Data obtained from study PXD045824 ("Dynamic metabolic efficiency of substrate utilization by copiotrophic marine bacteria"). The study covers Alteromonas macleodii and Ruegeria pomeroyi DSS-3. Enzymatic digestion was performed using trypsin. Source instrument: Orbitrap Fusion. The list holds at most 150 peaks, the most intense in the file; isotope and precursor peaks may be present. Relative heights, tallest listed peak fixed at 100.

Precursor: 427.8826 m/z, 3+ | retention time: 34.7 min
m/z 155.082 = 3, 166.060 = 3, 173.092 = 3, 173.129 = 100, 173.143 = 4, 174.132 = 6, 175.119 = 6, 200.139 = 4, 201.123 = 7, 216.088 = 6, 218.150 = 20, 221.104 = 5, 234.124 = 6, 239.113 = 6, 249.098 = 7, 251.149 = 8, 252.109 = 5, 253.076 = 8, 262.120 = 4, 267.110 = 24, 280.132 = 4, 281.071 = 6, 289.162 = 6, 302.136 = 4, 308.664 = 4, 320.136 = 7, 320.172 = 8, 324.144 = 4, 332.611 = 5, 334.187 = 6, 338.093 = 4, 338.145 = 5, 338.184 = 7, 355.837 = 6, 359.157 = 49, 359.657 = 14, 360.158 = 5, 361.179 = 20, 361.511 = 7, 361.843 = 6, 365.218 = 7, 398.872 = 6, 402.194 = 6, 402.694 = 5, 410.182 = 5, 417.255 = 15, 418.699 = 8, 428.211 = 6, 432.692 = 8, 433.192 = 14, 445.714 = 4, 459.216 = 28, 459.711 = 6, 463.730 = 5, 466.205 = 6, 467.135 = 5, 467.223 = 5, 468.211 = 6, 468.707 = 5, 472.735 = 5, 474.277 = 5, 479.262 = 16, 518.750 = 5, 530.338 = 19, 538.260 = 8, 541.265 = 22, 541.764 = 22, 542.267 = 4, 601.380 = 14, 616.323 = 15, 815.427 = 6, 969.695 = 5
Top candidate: SLHEAQHNFAK (0.99)
Modifications: none
Chemical formula: C56H84N18O17
Calculated monoisotopic mass: 1280.6262 Da
Precursor error: -0.2 ppm
Explained intensity: 61%
Protein: Dihydrolipoyl dehydrogenase (lpdA, Q5LXD1)
Species: Ruegeria pomeroyi
Specificity: one end was not made by the enzyme
Identified fragments:
- a2, 173.13
- a2+i, 174.13
- y2-H2O, 200.14
- b2, 201.12
- y2, 218.15
- internal NF-CO, 234.12
- internal HE-CO, 239.11
- internal HE-H2O, 249.10
- internal LH, 251.15
- internal HN, 252.11
- internal NF, 262.12
- internal HE, 267.11
- y5^2, 308.66
- internal HEA-H2O, 320.14
- b3-H2O, 320.17
- internal HEA, 338.15
- b3, 338.18
- y9^3, 361.18
- y9^3+i, 361.51
- y9^3+2i, 361.84
- y3, 365.22
- y10^3, 398.87
- b7^2, 402.19
- b7^2+i, 402.69
- b8^2, 459.22
- y8-H2O^2, 463.73
- internal HEAQ, 466.21
- b4, 467.22
- y8^2, 472.74
- y4, 479.26
- b5, 538.26
- y9^2, 541.27
- y9^2+i, 541.76
- y9^2+2i, 542.27
- y5, 616.32
- y7, 815.43